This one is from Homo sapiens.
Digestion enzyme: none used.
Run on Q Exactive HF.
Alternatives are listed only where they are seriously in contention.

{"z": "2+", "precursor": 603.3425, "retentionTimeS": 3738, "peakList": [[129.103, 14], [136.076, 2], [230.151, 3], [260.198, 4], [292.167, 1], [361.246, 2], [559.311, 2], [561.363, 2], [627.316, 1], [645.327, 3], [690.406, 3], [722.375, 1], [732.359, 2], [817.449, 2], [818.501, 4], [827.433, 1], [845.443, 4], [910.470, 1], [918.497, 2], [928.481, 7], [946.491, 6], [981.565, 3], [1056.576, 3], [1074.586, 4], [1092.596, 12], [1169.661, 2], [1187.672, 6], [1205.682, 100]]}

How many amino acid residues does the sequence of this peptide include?
Number of residues: 10.

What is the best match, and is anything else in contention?
[-17.0265]-QLYKESLTKL
Reliability: 99%
Could also be: n/a

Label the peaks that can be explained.
136.076: immonium Y
260.198: y2
361.246: y3
561.363: y5
627.316: b5-H2O
645.327: b5
690.406: y6
732.359: b6
817.449: a7
818.501: y7
827.433: b7-H2O
845.443: b7
918.497: a8
928.481: b8-H2O
946.491: b8
981.565: y8
1056.576: b9-H2O
1074.586: b9
1205.682: p